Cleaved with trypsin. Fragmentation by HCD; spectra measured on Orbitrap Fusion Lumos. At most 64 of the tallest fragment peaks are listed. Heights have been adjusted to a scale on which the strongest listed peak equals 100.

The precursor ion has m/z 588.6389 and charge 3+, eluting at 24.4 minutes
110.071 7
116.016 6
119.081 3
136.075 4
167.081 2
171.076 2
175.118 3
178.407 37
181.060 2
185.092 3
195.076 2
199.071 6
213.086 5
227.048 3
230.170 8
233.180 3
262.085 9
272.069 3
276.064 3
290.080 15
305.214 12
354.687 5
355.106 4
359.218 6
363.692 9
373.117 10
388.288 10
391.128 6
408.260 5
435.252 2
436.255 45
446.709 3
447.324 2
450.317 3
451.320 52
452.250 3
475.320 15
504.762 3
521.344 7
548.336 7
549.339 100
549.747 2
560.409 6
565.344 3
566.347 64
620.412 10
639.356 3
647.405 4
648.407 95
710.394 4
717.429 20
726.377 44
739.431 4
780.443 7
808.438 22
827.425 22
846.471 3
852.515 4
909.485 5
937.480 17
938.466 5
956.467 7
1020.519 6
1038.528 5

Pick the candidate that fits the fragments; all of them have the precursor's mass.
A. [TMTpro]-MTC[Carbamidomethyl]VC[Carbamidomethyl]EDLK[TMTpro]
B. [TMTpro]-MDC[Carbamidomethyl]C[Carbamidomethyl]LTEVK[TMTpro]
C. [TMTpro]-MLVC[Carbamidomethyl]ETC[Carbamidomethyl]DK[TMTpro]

C. Matched b and y ions per candidate: 2 for A, 2 for B and 12 for C.

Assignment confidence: 99%
Ions assigned: 549.339 is b2, 648.407 is b3, 566.347 is y2, 451.320 is y1, 436.255 is b1, 726.377 is y3, 808.438 is b4, 827.425 is y4, 937.480 is b5, 290.080 is int C[Carbamidomethyl]E, 305.214 is whole tag, 620.412 is a3, 373.117 is int C[Carbamidomethyl]ET-H2O, 262.085 is int TC[Carbamidomethyl], 363.692 is y3++, 521.344 is a2, 956.467 is y5, 780.443 is a4, 548.336 is y2-H2O, 391.128 is int C[Carbamidomethyl]ET, 1020.519 is b6-H2O, 909.485 is a5, 408.260 is a1, 354.687 is y3-H2O++, 1038.528 is b6, 276.064 is int C[Carbamidomethyl]D, 272.069 is int C[Carbamidomethyl]E-H2O, 549.747 is y6-H2O++